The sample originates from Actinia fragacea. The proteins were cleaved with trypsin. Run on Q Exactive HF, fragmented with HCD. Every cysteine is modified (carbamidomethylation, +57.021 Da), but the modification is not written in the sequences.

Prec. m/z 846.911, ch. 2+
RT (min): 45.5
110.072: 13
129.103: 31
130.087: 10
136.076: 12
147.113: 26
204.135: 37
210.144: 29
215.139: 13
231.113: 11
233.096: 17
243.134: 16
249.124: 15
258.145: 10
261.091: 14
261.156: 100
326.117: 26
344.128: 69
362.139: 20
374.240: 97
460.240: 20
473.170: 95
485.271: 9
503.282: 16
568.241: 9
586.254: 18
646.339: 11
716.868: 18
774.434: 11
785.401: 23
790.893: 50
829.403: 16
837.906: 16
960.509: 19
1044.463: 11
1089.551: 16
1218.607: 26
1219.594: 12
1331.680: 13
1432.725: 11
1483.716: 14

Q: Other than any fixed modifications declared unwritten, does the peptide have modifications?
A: No, none to report.

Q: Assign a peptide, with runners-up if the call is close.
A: EMTLEEWKEIQEK [99%]

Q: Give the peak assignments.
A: y1-H2O = 129.103; y1-NH3 = 130.087; y1 = 147.113; a2 = 233.096; y2-H2O = 258.145; b2 = 261.091; b3-H2O = 344.128; b3 = 362.139; b5-H2O = 586.254; y5 = 646.339; y11++ = 716.868; y6 = 774.434; parent-H2O++ = 837.906; y7 = 960.509; y8 = 1089.551; y9 = 1218.607; y10 = 1331.680; y11 = 1432.725

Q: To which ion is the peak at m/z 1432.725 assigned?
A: Assignment for m/z 1432.725: y11, i.e. the last 11 residues (TLEEWKEIQEK), charge 1+.

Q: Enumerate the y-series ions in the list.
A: y1, y5, y6, y7, y8, y9, y10 and y11.

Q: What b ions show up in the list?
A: b2 and b3.

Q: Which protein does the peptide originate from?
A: Plasminogen activator inhibitor 1 RNA-binding protein-like isoform X1 (LOC116301688, A0A6P8IIE3, Actinia tenebrosa), residues 264 to 276.